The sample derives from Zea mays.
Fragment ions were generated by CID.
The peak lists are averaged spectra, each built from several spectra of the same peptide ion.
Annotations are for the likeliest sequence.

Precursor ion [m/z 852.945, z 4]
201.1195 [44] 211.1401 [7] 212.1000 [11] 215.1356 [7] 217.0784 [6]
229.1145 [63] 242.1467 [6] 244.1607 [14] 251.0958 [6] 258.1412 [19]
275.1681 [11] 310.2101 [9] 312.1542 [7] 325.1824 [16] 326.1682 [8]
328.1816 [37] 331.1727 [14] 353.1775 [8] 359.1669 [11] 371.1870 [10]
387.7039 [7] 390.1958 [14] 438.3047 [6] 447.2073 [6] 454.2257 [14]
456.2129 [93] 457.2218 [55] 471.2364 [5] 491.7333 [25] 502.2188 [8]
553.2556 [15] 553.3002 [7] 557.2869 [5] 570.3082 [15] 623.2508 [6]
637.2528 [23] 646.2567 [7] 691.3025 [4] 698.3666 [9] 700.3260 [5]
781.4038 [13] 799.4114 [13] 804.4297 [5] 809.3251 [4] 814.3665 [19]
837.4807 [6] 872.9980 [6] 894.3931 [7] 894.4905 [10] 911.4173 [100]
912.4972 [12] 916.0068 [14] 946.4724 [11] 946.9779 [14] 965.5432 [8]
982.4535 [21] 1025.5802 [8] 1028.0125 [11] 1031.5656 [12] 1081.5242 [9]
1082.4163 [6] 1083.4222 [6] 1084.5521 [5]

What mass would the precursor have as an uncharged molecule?
With 1.00728 as the proton mass, (m/z − 1.00728) × 4 = 3407.751 Da.

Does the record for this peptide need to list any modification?
No modifications to list.

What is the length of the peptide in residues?
It contains 31 residues.

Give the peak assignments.
* 275.1681 = y2
* 390.1958 = y3
* 553.2556 = y4
* 700.3260 = y5
* 814.3665 = y7
* 911.4173 = y8
* 456.2129 = y8^2
* 982.4535 = y9
* 491.7333 = y9^2
* 1081.5242 = y10
* 946.4724 = y18^2
* 1028.0125 = y19^2
* 1084.5521 = y20^2
* 229.1145 = b2
* 328.1816 = b3
* 457.2218 = b4
* 570.3082 = b5
* 698.3666 = b6
* 799.4114 = b7
* 912.4972 = b8
* 1025.5802 = b9
* 258.1412 = y2-NH3
* 894.3931 = y8-NH3
* 447.2073 = y8-H2O^2
* 781.4038 = b7-H2O
* 894.4905 = b8-H2O
* 201.1195 = a2
* 211.1401 = internal-PL
* 212.1000 = internal-PGG
* 215.1356 = internal-TI
* 217.0784 = internal-SE
* 242.1467 = internal-LQ
* 310.2101 = internal-PLV
* 325.1824 = internal-VAPG
* 353.1775 = internal-ELQ-H2O
* 359.1669 = internal-PGGF
* 371.1870 = internal-ELQ
* 438.3047 = internal-KPLV
* 637.2528 = internal-PGGFYD
* 946.9779 = y18^2 M+1

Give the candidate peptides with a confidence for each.
DLVELQTIISELYGDSNKPLVVAPGGFYDQK, confident

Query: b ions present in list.
b2, b3, b4, b5, b6, b7, b8 and b9.